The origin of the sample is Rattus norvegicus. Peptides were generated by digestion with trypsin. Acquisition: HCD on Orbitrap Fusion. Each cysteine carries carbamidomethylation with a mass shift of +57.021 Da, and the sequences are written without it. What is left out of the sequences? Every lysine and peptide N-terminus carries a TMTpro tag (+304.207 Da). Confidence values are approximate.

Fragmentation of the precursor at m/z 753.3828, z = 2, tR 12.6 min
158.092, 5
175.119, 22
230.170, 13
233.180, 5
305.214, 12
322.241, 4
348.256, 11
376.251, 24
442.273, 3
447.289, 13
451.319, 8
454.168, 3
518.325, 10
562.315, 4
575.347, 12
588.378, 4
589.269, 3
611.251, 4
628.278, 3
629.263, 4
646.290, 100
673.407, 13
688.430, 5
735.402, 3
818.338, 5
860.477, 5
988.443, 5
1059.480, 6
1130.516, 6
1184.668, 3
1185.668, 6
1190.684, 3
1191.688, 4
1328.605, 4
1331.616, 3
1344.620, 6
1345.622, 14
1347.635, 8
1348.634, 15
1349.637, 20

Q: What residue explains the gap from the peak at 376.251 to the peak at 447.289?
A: The spacing of 71.038 matches alanine (A), whose residue mass is 71.037.

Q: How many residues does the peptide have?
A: Peptide length = 15 residues.

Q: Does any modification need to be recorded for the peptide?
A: No reportable modification.

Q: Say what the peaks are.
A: 175.119 [y1 +R], 589.269 [y7], 646.290 [y8 +G], 818.338 [y10 +GD], 988.443 [y12 +GL], 1059.480 [y13 +A], 1130.516 [y14 +A], 376.251 [b1 +A], 447.289 [b2 +A], 518.325 [b3 +A], 575.347 [b4 +G], 688.430 [b5 +L], 860.477 [b7 +GD], 158.092 [y1-NH3], 628.278 [y8-H2O], 629.263 [y8-NH3], 348.256 [a1], 305.214 [cleaved tag]

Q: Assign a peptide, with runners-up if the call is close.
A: AAAGLGDGGGGGGER (confident)

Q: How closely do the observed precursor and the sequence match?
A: Error -2.9 ppm vs. calculated m/z 753.3850.

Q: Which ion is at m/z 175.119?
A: The peak at m/z 175.119 is y1: the last residue (R), charge 1+.